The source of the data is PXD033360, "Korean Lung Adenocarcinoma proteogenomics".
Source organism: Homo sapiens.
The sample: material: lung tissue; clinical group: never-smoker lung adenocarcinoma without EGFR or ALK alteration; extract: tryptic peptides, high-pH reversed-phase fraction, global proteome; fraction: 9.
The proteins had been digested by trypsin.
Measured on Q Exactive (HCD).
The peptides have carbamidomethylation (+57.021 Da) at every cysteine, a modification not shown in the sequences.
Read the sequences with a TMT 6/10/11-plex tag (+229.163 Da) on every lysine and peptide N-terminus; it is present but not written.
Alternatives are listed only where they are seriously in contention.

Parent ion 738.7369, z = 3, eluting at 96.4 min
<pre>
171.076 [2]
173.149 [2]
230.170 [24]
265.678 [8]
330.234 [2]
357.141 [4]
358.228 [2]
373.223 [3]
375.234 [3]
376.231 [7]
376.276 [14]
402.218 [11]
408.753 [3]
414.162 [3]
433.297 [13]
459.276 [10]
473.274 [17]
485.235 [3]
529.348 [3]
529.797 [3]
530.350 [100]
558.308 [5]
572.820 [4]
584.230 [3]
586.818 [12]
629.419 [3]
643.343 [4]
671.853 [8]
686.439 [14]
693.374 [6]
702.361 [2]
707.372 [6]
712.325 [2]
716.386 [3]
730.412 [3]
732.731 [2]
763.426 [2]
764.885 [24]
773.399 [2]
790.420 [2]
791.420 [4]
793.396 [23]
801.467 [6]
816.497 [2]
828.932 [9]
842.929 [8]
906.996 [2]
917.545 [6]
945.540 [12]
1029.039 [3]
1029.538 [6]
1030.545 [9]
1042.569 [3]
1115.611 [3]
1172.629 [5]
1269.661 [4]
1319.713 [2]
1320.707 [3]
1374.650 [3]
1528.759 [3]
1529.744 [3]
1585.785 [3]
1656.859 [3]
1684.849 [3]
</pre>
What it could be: {"GDKGEP(ox)GGP(ox)GADGVPGK": "probable, 90%"}
Mass error: -0.4 ppm
Intensity explained: 78%
Cleavages seen: 14 of 16
Organism: Homo sapiens
Neutral mass: 2213.189 Da
Annotation:
<pre>
171.076 [2] "internal P(ox)G"
173.149 [2] "none"
230.170 [24] "intact tag"
265.678 [8] "y3++"
330.234 [2] "none"
357.141 [4] "internal GEP(ox)G"
358.228 [2] "none"
373.223 [3] "none"
375.234 [3] "none"
376.231 [7] "none"
376.276 [14] "y1"
402.218 [11] "b2"
408.753 [3] "b4++"
414.162 [3] "internal P(ox)GADG"
433.297 [13] "y2"
459.276 [10] "none"
473.274 [17] "b5++"
485.235 [3] "none"
529.348 [3] "none"
529.797 [3] "b6++"
530.350 [100] "y3"
558.308 [5] "b7++"
572.820 [4] "none"
584.230 [3] "none"
586.818 [12] "b8++"
629.419 [3] "y4"
643.343 [4] "b9++"
671.853 [8] "b10++"
686.439 [14] "y5"
693.374 [6] "none"
702.361 [2] "none"
707.372 [6] "b11++"
712.325 [2] "none"
716.386 [3] "none"
730.412 [3] "none"
732.731 [2] "parent-H2O+++"
763.426 [2] "none"
764.885 [24] "b12++"
773.399 [2] "none"
790.420 [2] "none"
791.420 [4] "none"
793.396 [23] "b13++"
801.467 [6] "y6"
816.497 [2] "b4"
828.932 [9] "none"
842.929 [8] "b14++"
906.996 [2] "y15++"
917.545 [6] "a5"
945.540 [12] "b5"
1029.039 [3] "none"
1029.538 [6] "none"
1030.545 [9] "none"
1042.569 [3] "y9"
1115.611 [3] "b7"
1172.629 [5] "b8"
1269.661 [4] "y12"
1319.713 [2] "none"
1320.707 [3] "none"
1374.650 [3] "none"
1528.759 [3] "b12"
1529.744 [3] "none"
1585.785 [3] "b13"
1656.859 [3] "a14"
1684.849 [3] "b14"
</pre>